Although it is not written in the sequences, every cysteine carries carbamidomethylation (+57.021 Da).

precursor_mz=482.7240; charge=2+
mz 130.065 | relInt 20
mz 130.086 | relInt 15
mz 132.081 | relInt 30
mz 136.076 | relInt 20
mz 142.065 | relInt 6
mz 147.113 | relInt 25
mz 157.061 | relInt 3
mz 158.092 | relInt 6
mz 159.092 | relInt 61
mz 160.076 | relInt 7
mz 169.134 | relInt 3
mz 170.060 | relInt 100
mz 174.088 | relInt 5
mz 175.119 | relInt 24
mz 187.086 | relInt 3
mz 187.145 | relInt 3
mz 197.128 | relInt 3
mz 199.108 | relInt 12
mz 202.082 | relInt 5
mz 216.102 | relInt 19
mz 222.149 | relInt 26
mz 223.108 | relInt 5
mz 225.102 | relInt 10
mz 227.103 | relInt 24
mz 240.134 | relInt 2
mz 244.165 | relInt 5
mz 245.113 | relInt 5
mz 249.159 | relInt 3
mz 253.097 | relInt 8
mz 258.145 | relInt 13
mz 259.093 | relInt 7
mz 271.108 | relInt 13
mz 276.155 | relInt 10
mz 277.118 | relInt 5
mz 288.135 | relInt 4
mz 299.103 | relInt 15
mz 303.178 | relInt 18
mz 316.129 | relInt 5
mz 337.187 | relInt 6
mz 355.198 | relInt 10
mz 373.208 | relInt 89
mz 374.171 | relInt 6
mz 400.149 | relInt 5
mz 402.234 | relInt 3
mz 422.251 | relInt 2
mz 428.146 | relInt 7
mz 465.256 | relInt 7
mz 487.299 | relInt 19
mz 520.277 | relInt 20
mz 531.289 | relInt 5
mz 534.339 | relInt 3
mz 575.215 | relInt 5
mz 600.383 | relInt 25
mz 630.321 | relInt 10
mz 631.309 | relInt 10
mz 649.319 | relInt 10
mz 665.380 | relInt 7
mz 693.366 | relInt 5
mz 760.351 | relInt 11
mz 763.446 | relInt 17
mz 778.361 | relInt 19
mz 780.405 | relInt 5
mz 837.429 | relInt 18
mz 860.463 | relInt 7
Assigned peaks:
y3: 373.208
imm(W): 159.092
y1: 147.113
y4: 520.277
y6: 778.361
y1-NH3: 130.086
y2-H2O: 258.145
y6-H2O: 760.351
y2: 276.155
y5-H2O: 631.309
y3-H2O: 355.198
y5: 649.319
int(EFP): 374.171
b2: 316.129
a2: 288.135
Likeliest peptide: WEEFPEK
P(correct): 0.99
Modifications: none
Calculated mass: 963.4338 Da
Mass error: -0.4 ppm
Intensity explained: 35%
Backbone bonds with an ion: 6 of 6
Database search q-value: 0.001
Source protein: Alpha-1,4 glucan phosphorylase (KK1_022782, A0A151T017)
Position in protein: 379-385
Precursor neutral mass: 963.433 Da

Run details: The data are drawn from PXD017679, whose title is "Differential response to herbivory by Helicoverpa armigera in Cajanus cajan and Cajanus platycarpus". This sample is of Cajanus cajan origin. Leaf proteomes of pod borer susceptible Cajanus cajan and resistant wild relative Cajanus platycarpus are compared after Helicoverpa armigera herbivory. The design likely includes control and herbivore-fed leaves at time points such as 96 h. Experimental condition: material: leaf. Digested with trypsin. What were the spectra measured on? Q Exactive HF.